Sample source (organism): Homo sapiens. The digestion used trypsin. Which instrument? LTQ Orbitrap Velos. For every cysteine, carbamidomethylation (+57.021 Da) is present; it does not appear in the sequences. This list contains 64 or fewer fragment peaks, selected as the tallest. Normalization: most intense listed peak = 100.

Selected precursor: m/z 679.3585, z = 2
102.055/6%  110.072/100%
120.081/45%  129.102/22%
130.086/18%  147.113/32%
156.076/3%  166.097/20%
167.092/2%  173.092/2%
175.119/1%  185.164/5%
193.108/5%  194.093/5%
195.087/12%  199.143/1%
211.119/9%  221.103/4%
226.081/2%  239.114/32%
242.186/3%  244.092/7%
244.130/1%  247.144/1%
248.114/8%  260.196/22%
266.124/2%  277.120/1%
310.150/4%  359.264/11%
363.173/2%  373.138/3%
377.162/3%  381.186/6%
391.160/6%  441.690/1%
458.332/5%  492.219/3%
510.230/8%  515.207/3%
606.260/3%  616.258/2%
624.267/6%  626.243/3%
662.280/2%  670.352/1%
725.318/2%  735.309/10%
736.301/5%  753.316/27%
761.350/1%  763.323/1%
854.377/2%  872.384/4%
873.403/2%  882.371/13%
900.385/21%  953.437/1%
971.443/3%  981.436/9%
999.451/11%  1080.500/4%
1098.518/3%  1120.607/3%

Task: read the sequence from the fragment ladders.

The precursor is at m/z 679.3585, its charge is 2+, and its neutral mass is 1356.702 Da.

y series read C-terminus first; origin at water plus a proton (19.018):
y1 147.113: +128.095 = K
y2 260.196: +113.083 = L/I
y3 359.264: +99.068 = V
y4 458.332: +99.068 = V
MH+ minus the last y ion: 899.38 = unidentified residues

b ladder (N-terminus first), start = proton (1.007):
b2 239.114: +238.107 = tentatively H + T, order unknown
b3 310.150: +71.036 = A
b4 381.186: +71.036 = A
b5 510.230: +129.044 = E
b6 624.267: +114.037 = N
b7 753.316: +129.049 = E
b8 900.385: +147.069 = F
b9 999.451: +99.066 = V
b10 1098.518: +99.067 = V
Subtract the last b ion from the whole peptide (MH+, less water): 241.18 = tentatively K + L/I, order unknown

That gives {238.107}AAENEFVVLK; these steps do not settle the rest. Each L may be isoleucine.

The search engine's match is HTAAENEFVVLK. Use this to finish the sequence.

Gap 238.107 -> HT (238.107)
The peptide's calculated mass is 1356.704 Da.

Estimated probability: 99%
Fragment matches: 147.11: y1; 260.20: y2; 359.26: y3; 458.33: y4; 239.11: b2; 310.15: b3; 381.19: b4; 510.23: b5; 624.27: b6; 753.32: b7; 377.16: b7^2; 900.39: b8; 999.45: b9; 1098.52: b10; 129.10: y1-H2O; 130.09: y1-NH3; 242.19: y2-H2O; 221.10: b2-H2O; 363.17: b4-H2O; 492.22: b5-H2O; 606.26: b6-H2O; 735.31: b7-H2O; 882.37: b8-H2O; 441.69: b8-H2O^2; 981.44: b9-H2O; 1080.50: b10-H2O; 211.12: a2; 725.32: a7; 872.38: a8; 670.35: p-H2O^2; 173.09: internal TA; 199.14: internal VV; 226.08: internal EN-H2O; 244.09: internal EN; 244.13: internal TAA; 247.14: internal FV; 277.12: internal EF; 391.16: internal NEF; 102.06: Imm-E; 110.07: Imm-H; 120.08: Imm-F